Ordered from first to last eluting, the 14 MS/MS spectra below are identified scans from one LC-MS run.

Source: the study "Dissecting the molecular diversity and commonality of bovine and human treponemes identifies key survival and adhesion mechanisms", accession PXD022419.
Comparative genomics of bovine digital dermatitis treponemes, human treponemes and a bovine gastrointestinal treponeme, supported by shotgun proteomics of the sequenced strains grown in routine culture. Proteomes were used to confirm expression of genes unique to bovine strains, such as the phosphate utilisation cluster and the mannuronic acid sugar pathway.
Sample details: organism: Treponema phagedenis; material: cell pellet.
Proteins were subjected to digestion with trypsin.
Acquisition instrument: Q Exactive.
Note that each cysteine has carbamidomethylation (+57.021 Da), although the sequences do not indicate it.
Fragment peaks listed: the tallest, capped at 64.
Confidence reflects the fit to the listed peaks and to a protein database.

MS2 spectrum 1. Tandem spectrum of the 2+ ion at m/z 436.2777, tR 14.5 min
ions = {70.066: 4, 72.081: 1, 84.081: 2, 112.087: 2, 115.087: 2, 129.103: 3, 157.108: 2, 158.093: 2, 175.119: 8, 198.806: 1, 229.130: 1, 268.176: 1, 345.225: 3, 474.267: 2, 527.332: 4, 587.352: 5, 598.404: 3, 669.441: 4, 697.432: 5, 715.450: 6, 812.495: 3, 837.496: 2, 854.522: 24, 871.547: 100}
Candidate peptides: {"RKEIGIR": "secure, 98%"}
Monoisotopic mass: 870.5399 Da | Mass error: +1.0 ppm | Intensity explained: 75%
Fragment assignments:
175.119 → y1 +R
345.225 → y3 +GI
587.352 → y5 +EI
715.450 → y6 +K
527.332 → b4
697.432 → b6 +GI
157.108 → y1-H2O
158.093 → y1-NH3
268.176 → b2-NH3
669.441 → a6
871.547 → precursor
84.081 → imm(K-NH3)
112.087 → imm(R-NH3)

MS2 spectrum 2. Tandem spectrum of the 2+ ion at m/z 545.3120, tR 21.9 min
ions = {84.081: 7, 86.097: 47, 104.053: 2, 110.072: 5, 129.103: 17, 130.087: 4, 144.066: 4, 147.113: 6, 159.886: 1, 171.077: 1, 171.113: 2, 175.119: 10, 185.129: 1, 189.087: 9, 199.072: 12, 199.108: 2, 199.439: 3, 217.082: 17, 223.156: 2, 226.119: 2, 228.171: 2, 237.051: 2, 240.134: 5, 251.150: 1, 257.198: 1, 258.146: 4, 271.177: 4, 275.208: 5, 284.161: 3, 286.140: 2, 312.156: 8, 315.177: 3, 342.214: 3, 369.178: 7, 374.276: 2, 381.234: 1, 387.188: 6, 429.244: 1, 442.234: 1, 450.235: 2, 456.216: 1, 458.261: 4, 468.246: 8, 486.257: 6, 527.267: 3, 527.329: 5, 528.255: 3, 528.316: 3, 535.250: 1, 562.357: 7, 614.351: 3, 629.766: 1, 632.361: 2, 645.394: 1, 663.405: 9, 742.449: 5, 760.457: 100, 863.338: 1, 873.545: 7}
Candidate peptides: {"DTLPTSTVKK": "secure, 99%"}
Monoisotopic mass: 1088.6077 Da | Mass error: +1.6 ppm | Intensity explained: 74%
Fragment assignments:
147.113 → y1 +K
275.208 → y2 +K
374.276 → y3 +V
562.357 → y5 +ST
663.405 → y6 +T
760.457 → y7 +P
873.545 → y8 +L
217.082 → b2 +DT
129.103 → y1-H2O
130.087 → y1-NH3
257.198 → y2-H2O
645.394 → y6-H2O
742.449 → y7-H2O
199.072 → b2-H2O
312.156 → b3-H2O
189.087 → a2
171.113 → int(PT-CO)
199.108 → int(PT)
228.171 → int(VK)
286.140 → int(PTS)
387.188 → int(PTST)
486.257 → int(PTSTV)
614.351 → int(PTSTVK)
84.081 → imm(K-NH3)
86.097 → imm(L/I)

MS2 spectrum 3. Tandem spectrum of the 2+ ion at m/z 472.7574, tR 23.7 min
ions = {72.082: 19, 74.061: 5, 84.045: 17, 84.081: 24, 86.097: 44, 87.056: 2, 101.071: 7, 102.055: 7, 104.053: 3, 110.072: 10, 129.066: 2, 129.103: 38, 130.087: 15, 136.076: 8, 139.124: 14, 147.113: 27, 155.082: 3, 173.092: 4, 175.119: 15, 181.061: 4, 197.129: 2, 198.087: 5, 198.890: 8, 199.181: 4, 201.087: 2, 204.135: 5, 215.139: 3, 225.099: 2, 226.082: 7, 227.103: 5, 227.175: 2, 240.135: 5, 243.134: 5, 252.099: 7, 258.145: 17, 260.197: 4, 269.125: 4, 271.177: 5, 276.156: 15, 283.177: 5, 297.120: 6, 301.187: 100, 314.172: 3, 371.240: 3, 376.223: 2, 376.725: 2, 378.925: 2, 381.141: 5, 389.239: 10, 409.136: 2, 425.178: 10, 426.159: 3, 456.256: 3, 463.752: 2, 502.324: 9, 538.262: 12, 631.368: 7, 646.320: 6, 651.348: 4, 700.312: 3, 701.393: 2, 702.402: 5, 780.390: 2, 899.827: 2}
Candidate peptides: {"QNAEIIEK": "secure, 99%"}
Monoisotopic mass: 943.4975 Da | Mass error: +2.9 ppm | Intensity explained: 50%
Fragment assignments:
147.113 → y1 +K
276.156 → y2 +E
389.239 → y3 +I
502.324 → y4 +I
631.368 → y5 +E
702.402 → y6 +A
129.103 → y1-H2O
130.087 → y1-NH3
258.145 → y2-H2O
225.099 → b2-H2O
226.082 → b2-NH3
297.120 → b3-NH3
425.178 → b4-H2O
426.159 → b4-NH3
538.262 → b5-H2O
651.348 → b6-H2O
780.390 → b7-H2O
101.071 → a1
463.752 → precursor-H2O(2+)
314.172 → int(AEI)
84.045 → imm(E-H2O)
84.081 → imm(K-NH3)
86.097 → imm(L/I)
87.056 → imm(N)
102.055 → imm(E)

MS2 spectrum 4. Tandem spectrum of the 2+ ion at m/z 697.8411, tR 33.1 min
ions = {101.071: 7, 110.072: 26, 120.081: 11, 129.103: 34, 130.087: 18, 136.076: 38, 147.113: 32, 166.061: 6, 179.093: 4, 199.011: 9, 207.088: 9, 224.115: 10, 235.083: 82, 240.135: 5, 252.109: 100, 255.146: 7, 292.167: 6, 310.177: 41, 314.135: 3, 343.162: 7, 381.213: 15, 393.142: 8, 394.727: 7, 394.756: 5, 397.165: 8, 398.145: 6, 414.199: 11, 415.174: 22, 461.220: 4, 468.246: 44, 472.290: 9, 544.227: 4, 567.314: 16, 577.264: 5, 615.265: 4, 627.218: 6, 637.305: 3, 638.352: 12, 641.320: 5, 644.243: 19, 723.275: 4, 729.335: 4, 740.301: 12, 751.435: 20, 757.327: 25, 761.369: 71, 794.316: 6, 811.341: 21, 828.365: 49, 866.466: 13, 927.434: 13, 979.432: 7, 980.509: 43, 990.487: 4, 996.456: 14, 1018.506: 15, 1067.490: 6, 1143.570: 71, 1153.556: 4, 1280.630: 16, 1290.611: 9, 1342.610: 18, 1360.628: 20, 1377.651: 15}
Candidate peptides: {"NHYNDLAVSAYK": "secure, 99%"}
Monoisotopic mass: 1393.6626 Da | Mass error: +3.6 ppm | Intensity explained: 76%
Fragment assignments:
147.113 → y1 +K
310.177 → y2 +Y
381.213 → y3 +A
468.246 → y4 +S
567.314 → y5 +V
638.352 → y6 +A
751.435 → y7 +L
866.466 → y8 +D
980.509 → y9 +N
1143.570 → y10 +Y
1280.630 → y11 +H
252.109 → b2 +NH
415.174 → b3 +Y
644.243 → b5 +ND
757.327 → b6 +L
828.365 → b7 +A
927.434 → b8 +V
129.103 → y1-H2O
130.087 → y1-NH3
292.167 → y2-H2O
235.083 → b2-NH3
397.165 → b3-H2O
398.145 → b3-NH3
627.218 → b5-NH3
740.301 → b6-NH3
811.341 → b7-NH3
996.456 → b9-H2O
1067.490 → b10-H2O
224.115 → a2
729.335 → a6
343.162 → int(NDL)
393.142 → int(YND)
414.199 → int(NDLA)
110.072 → imm(H)
136.076 → imm(Y)

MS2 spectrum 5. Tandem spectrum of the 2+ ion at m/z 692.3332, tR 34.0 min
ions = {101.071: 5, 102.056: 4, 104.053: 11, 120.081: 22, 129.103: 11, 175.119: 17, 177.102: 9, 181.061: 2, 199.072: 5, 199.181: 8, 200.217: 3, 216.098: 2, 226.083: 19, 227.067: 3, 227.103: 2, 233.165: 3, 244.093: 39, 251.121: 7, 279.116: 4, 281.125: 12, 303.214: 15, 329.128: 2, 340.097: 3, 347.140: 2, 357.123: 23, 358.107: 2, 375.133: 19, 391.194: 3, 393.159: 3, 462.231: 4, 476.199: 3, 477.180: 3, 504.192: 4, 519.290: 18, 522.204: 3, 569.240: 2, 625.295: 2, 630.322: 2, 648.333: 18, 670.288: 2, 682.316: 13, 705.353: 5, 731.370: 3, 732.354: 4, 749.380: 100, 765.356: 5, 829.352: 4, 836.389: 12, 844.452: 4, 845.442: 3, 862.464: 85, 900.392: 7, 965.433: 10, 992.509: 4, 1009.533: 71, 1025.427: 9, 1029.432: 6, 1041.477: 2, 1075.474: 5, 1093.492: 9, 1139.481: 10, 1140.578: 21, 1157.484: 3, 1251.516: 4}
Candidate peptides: {"ENMFITESEKR": "secure, 99%"}
Monoisotopic mass: 1382.6500 Da | Mass error: +1.3 ppm | Intensity explained: 74%
Fragment assignments:
175.119 → y1 +R
303.214 → y2 +K
519.290 → y4 +SE
648.333 → y5 +E
749.380 → y6 +T
862.464 → y7 +I
1009.533 → y8 +F
1140.578 → y9 +M
244.093 → b2 +EN
375.133 → b3 +M
522.204 → b4 +F
630.322 → y5-H2O
731.370 → y6-H2O
732.354 → y6-NH3
844.452 → y7-H2O
845.442 → y7-NH3
992.509 → y8-NH3
226.083 → b2-H2O
227.067 → b2-NH3
357.123 → b3-H2O
358.107 → b3-NH3
504.192 → b4-H2O
102.056 → a1
216.098 → a2
347.140 → a3
251.121 → int(MF-CO)
279.116 → int(MF)
393.159 → int(NMF)
104.053 → imm(M)
120.081 → imm(F)
Apparently also in the isolation window: LIQEAM[Oxidation]GYASER, charge 2, m/z 692.33; its peaks: y3 391.194, y4 462.231, y5 625.295, y6 682.316, y7 829.352, y8 900.392, y9 1029.432, y10 1157.484

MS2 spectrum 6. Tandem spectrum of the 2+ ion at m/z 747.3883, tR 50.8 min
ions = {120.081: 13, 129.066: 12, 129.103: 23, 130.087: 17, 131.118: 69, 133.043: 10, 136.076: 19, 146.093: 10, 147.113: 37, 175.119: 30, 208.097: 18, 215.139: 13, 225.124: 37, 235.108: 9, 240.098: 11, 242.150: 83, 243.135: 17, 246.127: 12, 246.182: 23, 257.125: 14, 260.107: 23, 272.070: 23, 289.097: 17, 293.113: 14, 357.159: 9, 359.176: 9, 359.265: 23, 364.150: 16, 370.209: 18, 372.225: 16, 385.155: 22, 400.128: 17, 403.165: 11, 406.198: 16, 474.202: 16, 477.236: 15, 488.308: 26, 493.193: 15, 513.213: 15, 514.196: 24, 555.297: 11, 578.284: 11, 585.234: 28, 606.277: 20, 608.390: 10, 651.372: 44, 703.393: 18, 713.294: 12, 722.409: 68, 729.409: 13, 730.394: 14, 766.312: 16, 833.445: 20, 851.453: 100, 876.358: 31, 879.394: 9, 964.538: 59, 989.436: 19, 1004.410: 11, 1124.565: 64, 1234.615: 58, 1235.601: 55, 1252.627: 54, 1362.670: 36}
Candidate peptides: {"LQQCIEAYELVK": "secure, 99%"}
Monoisotopic mass: 1492.7596 Da | Mass error: +1.7 ppm | Intensity explained: 69%
Fragment assignments:
147.113 → y1 +K
246.182 → y2 +V
359.265 → y3 +L
488.308 → y4 +E
651.372 → y5 +Y
722.409 → y6 +A
851.453 → y7 +E
964.538 → y8 +I
1124.565 → y9 +C
1252.627 → y10 +Q
242.150 → b2 +LQ
370.209 → b3 +Q
129.103 → y1-H2O
130.087 → y1-NH3
833.445 → y7-H2O
1234.615 → y10-H2O
1235.601 → y10-NH3
1362.670 → y11-H2O
225.124 → b2-NH3
513.213 → b4-NH3
989.436 → b8-NH3
215.139 → int(IE-CO)
235.108 → int(AY)
243.135 → int(IE)
257.125 → int(QQ)
289.097 → int(QC)
293.113 → int(YE)
364.150 → int(EAY)
385.155 → int(CIE-H2O)
403.165 → int(CIE)
406.198 → int(YEL)
474.202 → int(CIEA)
477.236 → int(IEAY)
493.193 → int(EAYE)
133.043 → imm(C(cam))
136.076 → imm(Y)

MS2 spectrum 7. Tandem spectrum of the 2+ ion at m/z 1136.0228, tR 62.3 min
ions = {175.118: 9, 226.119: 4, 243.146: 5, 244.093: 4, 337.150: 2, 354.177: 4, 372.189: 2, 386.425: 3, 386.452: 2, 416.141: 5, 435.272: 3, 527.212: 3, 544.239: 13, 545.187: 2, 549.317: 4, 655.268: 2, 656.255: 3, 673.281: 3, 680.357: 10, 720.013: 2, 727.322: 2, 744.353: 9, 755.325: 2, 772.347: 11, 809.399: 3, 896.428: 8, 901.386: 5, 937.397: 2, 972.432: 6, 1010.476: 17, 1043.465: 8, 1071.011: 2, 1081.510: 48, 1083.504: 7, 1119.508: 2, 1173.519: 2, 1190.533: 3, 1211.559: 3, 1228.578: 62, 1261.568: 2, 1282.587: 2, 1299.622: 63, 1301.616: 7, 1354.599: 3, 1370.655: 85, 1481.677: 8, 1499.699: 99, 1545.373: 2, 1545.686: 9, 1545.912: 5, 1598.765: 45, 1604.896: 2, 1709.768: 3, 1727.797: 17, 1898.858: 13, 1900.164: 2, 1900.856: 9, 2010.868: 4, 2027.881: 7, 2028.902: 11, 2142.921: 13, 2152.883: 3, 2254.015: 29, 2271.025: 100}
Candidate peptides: {"KNEGDEVEAAFANSEMNFIR": "secure, 99%"}
Monoisotopic mass: 2270.0274 Da | Mass error: +1.6 ppm | Intensity explained: 85%
Fragment assignments:
175.118 → y1 +R
435.272 → y3 +FI
549.317 → y4 +N
680.357 → y5 +M
809.399 → y6 +E
896.428 → y7 +S
1010.476 → y8 +N
1081.510 → y9 +A
1228.578 → y10 +F
1299.622 → y11 +A
1370.655 → y12 +A
1499.699 → y13 +E
1598.765 → y14 +V
1727.797 → y15 +E
2028.902 → y18 +EGD
2142.921 → y19 +N
243.146 → b2 +KN
372.189 → b3 +E
544.239 → b5 +GD
673.281 → b6 +E
772.347 → b7 +V
901.386 → b8 +E
972.432 → b9 +A
1043.465 → b10 +A
1190.533 → b11 +F
1261.568 → b12 +A
1211.559 → y10-NH3
1282.587 → y11-NH3
1481.677 → y13-H2O
226.119 → b2-NH3
354.177 → b3-H2O
527.212 → b5-NH3
655.268 → b6-H2O
656.255 → b6-NH3
755.325 → b7-NH3
1173.519 → b11-NH3
744.353 → a7
2271.025 → precursor
244.093 → int(NE)
416.141 → int(NEGD)

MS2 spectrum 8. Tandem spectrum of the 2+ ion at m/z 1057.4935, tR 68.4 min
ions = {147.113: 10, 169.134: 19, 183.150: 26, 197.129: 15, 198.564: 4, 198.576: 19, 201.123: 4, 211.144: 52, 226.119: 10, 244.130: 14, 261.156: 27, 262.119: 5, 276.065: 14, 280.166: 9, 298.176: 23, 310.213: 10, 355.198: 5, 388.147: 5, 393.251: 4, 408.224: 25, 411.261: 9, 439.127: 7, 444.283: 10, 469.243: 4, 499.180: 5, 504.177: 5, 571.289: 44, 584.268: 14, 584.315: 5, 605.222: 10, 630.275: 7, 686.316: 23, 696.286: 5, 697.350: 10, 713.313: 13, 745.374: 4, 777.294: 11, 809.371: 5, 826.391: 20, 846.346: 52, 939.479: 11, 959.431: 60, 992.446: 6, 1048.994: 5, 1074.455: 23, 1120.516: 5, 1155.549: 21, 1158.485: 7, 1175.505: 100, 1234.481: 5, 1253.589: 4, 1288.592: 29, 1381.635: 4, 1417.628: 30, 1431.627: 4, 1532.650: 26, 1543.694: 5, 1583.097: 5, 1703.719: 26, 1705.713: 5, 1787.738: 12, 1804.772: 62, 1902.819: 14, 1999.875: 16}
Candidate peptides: {"LPVTGNDEITDLCDYFNK": "secure, 99%"}
Monoisotopic mass: 2112.9674 Da | Mass error: +2.4 ppm | Intensity explained: 83%
Fragment assignments:
147.113 → y1 +K
261.156 → y2 +N
408.224 → y3 +F
571.289 → y4 +Y
686.316 → y5 +D
846.346 → y6 +C
959.431 → y7 +L
1074.455 → y8 +D
1175.505 → y9 +T
1288.592 → y10 +I
1417.628 → y11 +E
1532.650 → y12 +D
1703.719 → y14 +GN
1804.772 → y15 +T
211.144 → b2 +LP
310.213 → b3 +V
411.261 → b4 +T
697.350 → b7 +GND
826.391 → b8 +E
939.479 → b9 +I
1155.549 → b11 +TD
1543.694 → b14 +LCD
244.130 → y2-NH3
1158.485 → y9-NH3
1787.738 → y15-NH3
393.251 → b4-H2O
809.371 → b8-NH3
183.150 → a2
169.134 → int(PV-CO)
197.129 → int(PV)
201.123 → int(VT)
262.119 → int(FN)
276.065 → int(CD)
280.166 → int(PVT-H2O)
298.176 → int(PVT)
355.198 → int(PVTG)
388.147 → int(TGND)
439.127 → int(CDY)
469.243 → int(PVTGN)
504.177 → int(DLCD)
584.268 → int(PVTGND)

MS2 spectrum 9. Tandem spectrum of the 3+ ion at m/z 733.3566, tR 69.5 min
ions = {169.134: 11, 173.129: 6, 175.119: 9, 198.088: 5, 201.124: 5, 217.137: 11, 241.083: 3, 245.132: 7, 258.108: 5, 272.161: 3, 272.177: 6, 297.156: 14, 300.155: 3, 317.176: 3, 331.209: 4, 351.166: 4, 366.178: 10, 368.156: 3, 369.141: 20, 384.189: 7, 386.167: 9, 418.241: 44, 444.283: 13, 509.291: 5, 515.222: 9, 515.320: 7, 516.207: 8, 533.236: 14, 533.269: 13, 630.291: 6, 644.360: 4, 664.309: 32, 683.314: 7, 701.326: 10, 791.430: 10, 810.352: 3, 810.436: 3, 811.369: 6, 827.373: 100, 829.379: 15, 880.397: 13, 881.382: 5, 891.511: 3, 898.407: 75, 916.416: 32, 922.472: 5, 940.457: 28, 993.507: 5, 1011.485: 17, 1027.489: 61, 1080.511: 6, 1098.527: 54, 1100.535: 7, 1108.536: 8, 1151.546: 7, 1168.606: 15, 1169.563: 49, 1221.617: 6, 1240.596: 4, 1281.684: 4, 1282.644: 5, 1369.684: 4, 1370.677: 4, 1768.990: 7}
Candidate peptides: {"QEQFPAQSLAASLYMDSGVR": "secure, 99%"}
Monoisotopic mass: 2197.0474 Da | Mass error: +0.3 ppm | Intensity explained: 81%
Fragment assignments:
175.119 → y1 +R
331.209 → y3 +GV
418.241 → y4 +S
533.269 → y5 +D
664.309 → y6 +M
827.373 → y7 +Y
940.457 → y8 +L
1027.489 → y9 +S
1098.527 → y10 +A
1169.563 → y11 +A
1282.644 → y12 +L
1369.684 → y13 +S
258.108 → b2 +QE
386.167 → b3 +Q
533.236 → b4 +F
630.291 → b5 +P
701.326 → b6 +A
829.379 → b7 +Q
916.416 → b8 +S
1100.535 → b10 +LA
810.352 → y7-NH3
1080.511 → y10-H2O
1151.546 → y11-H2O
241.083 → b2-NH3
368.156 → b3-H2O
369.141 → b3-NH3
515.222 → b4-H2O
516.207 → b4-NH3
683.314 → b6-H2O
811.369 → b7-H2O
898.407 → b8-H2O
1011.485 → b9-H2O
1240.596 → b12-H2O
173.129 → int(SL-CO)
201.124 → int(SL)
272.161 → int(SLA)
297.156 → int(PAQ)
384.189 → int(PAQS)
1370.677 → y13 iso1
Apparently also in the isolation window: LMLDAMFEAPSIK, charge 2, m/z 733.37; its peaks: b2 245.132, y4 444.283, y5 515.320, y6 644.360, y7 791.430, y8 922.472, y9 993.507, y10 1108.536, y11 1221.617

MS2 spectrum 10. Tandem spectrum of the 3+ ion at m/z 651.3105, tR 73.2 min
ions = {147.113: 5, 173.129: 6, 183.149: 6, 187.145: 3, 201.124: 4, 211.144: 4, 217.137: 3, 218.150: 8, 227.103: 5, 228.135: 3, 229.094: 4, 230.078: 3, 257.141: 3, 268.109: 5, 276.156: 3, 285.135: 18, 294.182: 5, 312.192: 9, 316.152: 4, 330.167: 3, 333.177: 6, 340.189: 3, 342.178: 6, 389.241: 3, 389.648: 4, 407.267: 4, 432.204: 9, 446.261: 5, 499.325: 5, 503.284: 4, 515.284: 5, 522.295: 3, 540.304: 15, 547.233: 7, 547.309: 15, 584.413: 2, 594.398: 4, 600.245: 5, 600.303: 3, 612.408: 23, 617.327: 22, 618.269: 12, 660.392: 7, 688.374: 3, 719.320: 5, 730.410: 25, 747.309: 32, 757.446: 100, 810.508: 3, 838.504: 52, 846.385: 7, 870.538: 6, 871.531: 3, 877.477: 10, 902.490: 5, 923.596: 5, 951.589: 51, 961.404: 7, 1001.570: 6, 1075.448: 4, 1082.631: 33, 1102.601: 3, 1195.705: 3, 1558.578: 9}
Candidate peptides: {"FHFDAEVDNFLNNLEK": "secure, 99%"}
Monoisotopic mass: 1950.9112 Da | Mass error: -0.8 ppm | Intensity explained: 29%
Fragment assignments:
147.113 → y1 +K
276.156 → y2 +E
389.241 → y3 +L
503.284 → y4 +N
617.327 → y5 +N
730.410 → y6 +L
877.477 → y7 +F
285.135 → b2 +FH
432.204 → b3 +F
547.233 → b4 +D
618.269 → b5 +A
747.309 → b6 +E
846.385 → b7 +V
961.404 → b8 +D
1075.448 → b9 +N
600.303 → y5-NH3
257.141 → a2
719.320 → a6
342.178 → int(LNN)
Apparently also in the isolation window: KGITVLPEIMIPLTIDAK, charge 3, m/z 651.39; its peaks: y2 218.150, y3 333.177, y4 446.261, b5 499.325, y5 547.309, b6 612.408, y6 660.392, y7 757.446, b8 838.504, b9 951.589, y9 1001.570, b10 1082.631

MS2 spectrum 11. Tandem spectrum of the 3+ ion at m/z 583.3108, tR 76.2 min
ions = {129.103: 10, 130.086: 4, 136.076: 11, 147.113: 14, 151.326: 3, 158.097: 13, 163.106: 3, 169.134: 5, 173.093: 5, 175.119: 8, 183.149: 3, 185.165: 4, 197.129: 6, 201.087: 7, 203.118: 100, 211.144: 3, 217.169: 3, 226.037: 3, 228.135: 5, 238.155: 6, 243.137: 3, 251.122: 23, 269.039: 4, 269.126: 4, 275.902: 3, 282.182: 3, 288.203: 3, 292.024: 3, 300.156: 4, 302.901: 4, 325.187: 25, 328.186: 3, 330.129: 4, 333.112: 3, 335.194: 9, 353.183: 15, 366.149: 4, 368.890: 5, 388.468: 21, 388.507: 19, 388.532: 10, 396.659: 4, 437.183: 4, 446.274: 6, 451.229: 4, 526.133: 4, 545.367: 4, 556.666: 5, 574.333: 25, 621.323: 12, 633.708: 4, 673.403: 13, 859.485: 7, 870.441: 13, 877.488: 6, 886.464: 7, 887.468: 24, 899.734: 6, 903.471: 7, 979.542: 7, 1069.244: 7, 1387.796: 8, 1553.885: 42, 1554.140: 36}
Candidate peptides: {"AEELVDITGFVQSAIR": "probable, 90%"}
Monoisotopic mass: 1746.9152 Da | Mass error: -2.7 ppm | Intensity explained: 13%
Fragment assignments:
175.119 → y1 +R
288.203 → y2 +I
446.274 → y4 +SA
574.333 → y5 +Q
673.403 → y6 +V
877.488 → y8 +GF
201.087 → b2 +AE
330.129 → b3 +E
859.485 → y8-H2O
173.093 → a2

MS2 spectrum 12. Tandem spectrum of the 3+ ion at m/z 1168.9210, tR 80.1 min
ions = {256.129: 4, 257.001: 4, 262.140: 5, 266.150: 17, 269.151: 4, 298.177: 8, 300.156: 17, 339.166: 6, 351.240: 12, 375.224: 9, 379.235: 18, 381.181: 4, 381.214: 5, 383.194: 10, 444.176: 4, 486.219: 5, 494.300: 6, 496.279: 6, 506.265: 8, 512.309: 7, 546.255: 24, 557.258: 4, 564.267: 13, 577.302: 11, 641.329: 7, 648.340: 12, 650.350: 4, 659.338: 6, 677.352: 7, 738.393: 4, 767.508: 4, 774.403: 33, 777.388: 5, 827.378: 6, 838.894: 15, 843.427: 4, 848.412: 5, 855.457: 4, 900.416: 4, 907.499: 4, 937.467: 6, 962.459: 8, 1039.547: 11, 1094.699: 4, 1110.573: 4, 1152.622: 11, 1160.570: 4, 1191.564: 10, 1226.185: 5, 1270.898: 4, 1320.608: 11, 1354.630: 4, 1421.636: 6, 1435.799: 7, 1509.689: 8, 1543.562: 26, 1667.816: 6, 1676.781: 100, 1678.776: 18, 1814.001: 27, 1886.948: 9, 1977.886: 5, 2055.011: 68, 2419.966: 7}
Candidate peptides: {"IDAITYPVTTIFDPPAIPASTETQNAEAAMLDK": "secure, 99%"}
Monoisotopic mass: 3503.7382 Da | Mass error: +0.9 ppm | Intensity explained: 57%
Fragment assignments:
262.140 → y2 +DK
375.224 → y3 +L
506.265 → y4 +M
577.302 → y5 +A
648.340 → y6 +A
777.388 → y7 +E
848.412 → y8 +A
962.459 → y9 +N
1191.564 → y11 +TQ
1320.608 → y12 +E
1676.781 → y16
838.894 → y16(2+)
2055.011 → y20
300.156 → b3 +IDA
677.352 → b6 +ITY
774.403 → b7 +P
496.279 → b5-H2O
659.338 → b6-H2O
855.457 → b8-H2O
256.129 → int(PAS)
266.150 → int(PPA)
298.177 → int(PVT)
379.235 → int(PPAI)
486.219 → int(PASTE)
512.309 → int(PVTTI)

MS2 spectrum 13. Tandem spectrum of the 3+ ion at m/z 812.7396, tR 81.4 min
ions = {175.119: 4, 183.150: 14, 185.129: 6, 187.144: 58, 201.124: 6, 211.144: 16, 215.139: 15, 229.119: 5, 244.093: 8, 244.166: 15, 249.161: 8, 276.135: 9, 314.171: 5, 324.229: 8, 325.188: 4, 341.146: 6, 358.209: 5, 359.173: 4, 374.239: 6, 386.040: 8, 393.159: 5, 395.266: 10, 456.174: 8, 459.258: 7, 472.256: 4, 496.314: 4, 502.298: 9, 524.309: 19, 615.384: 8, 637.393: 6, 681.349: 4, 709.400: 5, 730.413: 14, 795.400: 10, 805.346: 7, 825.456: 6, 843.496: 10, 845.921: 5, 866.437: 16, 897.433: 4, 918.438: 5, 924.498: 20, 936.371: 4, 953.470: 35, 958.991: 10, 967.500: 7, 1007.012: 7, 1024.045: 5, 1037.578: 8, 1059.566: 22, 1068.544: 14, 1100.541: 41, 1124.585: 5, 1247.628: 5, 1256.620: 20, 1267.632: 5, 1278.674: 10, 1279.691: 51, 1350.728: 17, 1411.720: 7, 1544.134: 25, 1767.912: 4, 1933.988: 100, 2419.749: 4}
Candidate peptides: {"AGFQSAQDLLSAGMSELDIQNLK": "probable, 90%"}
Monoisotopic mass: 2435.2002 Da | Mass error: -1.3 ppm | Intensity explained: 17%
Fragment assignments:
374.239 → y3 +NLK
502.298 → y4 +Q
615.384 → y5 +I
730.413 → y6 +D
843.496 → y7 +L
1059.566 → y9 +SE
1247.628 → y11 +GM
276.135 → b3 +AGF
805.346 → b8
918.438 → b9 +L
1100.541 → b11-H2O
Apparently also in the isolation window: TIAGFWPLLAEIPNEDKAELLSQHLTNPK, charge 4, m/z 812.19; its peaks: b2 215.139, y2 244.166, y3 358.209, y4 459.258, y6 709.400, y9 1037.578, y17 1933.988

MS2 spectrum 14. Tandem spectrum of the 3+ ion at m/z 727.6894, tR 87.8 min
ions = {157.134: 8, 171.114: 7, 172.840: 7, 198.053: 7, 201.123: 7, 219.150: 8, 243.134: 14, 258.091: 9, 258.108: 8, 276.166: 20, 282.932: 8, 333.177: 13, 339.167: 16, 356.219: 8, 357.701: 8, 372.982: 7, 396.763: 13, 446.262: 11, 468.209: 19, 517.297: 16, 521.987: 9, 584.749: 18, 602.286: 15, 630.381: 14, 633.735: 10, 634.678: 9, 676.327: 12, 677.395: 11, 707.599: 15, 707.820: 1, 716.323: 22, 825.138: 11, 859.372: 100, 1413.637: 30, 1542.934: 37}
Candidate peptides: {"[Gln->pyro-Glu]-QVGAEVIELLSAEPCPNDTR": "probable, 90%"}
Monoisotopic mass: 2180.0419 Da | Mass error: +2.0 ppm | Intensity explained: 35%
Fragment assignments:
276.166 → y2 +TR
602.286 → y5 +PND
859.372 → y7 +PC
339.167 → b4
468.209 → b5 +E
258.108 → int(GAE)
356.219 → int(IEL)